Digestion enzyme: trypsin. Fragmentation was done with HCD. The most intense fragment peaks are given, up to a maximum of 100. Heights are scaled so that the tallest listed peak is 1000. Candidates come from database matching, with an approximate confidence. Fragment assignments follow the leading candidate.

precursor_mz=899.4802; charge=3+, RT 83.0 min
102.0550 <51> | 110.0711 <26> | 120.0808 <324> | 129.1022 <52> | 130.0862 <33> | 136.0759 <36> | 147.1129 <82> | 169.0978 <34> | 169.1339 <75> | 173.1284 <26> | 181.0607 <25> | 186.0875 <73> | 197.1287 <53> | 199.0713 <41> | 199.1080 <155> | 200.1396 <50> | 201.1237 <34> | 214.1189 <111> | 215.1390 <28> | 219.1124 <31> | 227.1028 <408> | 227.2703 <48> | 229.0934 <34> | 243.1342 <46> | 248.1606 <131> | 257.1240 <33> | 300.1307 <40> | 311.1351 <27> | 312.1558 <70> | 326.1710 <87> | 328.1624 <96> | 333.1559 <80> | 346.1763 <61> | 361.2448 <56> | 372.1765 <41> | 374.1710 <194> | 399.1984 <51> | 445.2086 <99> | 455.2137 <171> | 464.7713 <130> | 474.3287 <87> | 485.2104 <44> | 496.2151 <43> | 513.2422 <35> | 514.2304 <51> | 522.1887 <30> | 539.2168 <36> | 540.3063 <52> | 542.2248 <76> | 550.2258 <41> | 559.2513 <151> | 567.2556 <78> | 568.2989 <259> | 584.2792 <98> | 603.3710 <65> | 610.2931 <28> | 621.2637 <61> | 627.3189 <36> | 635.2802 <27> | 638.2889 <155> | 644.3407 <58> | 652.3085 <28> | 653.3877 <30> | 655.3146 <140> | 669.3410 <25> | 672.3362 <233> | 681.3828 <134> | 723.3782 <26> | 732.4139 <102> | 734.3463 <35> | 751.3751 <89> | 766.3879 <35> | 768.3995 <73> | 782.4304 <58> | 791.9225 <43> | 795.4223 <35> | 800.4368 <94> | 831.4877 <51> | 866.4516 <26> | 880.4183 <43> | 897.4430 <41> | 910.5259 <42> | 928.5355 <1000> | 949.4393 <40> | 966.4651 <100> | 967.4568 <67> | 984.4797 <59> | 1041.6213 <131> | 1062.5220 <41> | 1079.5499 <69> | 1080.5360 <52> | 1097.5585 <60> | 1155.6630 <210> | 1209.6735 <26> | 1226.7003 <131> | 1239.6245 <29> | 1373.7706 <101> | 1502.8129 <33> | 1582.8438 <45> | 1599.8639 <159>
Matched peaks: {"147.1129": "y1 +K", "248.1606": "y2 +T", "361.2448": "y3 +I", "474.3287": "y4 +L", "603.3710": "y5 +E", "732.4139": "y6 +E", "831.4877": "y7 +V", "928.5355": "y8 +P", "464.7713": "y8^2+", "1041.6213": "y9 +L", "1155.6630": "y10 +N", "1226.7003": "y11 +A", "1373.7706": "y12 +F", "1502.8129": "y13 +E", "1599.8639": "y14 +P", "800.4368": "y14^2+", "866.4516": "y24^3+", "214.1189": "b2 +VN", "328.1624": "b3 +N", "399.1984": "b4 +A", "513.2422": "b5 +N", "584.2792": "b6 +A", "655.3146": "b7 +A", "768.3995": "b8 +L", "897.4430": "b9 +E", "984.4797": "b10 +S", "1097.5585": "b11 +L", "129.1022": "y1-18", "130.0862": "y1-17", "910.5259": "y8-18", "1209.6735": "y11-17", "1582.8438": "y14-17", "791.9225": "y14-17^2+", "311.1351": "b3-17", "496.2151": "b5-17", "567.2556": "b6-17", "638.2889": "b7-17", "751.3751": "b8-17", "880.4183": "b9-17", "966.4651": "b10-18", "967.4568": "b10-17", "1079.5499": "b11-18", "1080.5360": "b11-17", "627.3189": "a7", "169.1339": "internal-PV-28", "173.1284": "internal-SL-28", "186.0875": "internal-NA", "197.1287": "internal-PV", "199.1080": "internal-PE-28", "201.1237": "internal-SL", "215.1390": "internal-IT", "219.1124": "internal-FA", "227.1028": "internal-PE", "229.0934": "internal-NN", "243.1342": "internal-LE", "257.1240": "internal-ANA", "300.1307": "internal-NNA", "326.1710": "internal-PVE", "333.1559": "internal-FAN", "372.1765": "internal-EEL", "374.1710": "internal-PEF", "445.2086": "internal-PEFA", "455.2137": "internal-PVEE", "559.2513": "internal-PEFAN", "568.2989": "internal-PVEEL", "672.3362": "internal-PEFANL", "681.3828": "internal-PVEELI", "102.0550": "imm. E", "120.0808": "imm. F"}
Peptide: VNNANAALESLPEFANLPVEELITK
Reliability: 99%
Competing matches: none
Modified residues: none; Calculated monoisotopic mass: 2695.4069 Da; Mass error: +4.4 ppm; Explained intensity: 85%; Cleavages seen: 24 of 24; Observed mass: 2695.419 Da; Residues the ladder does not order: none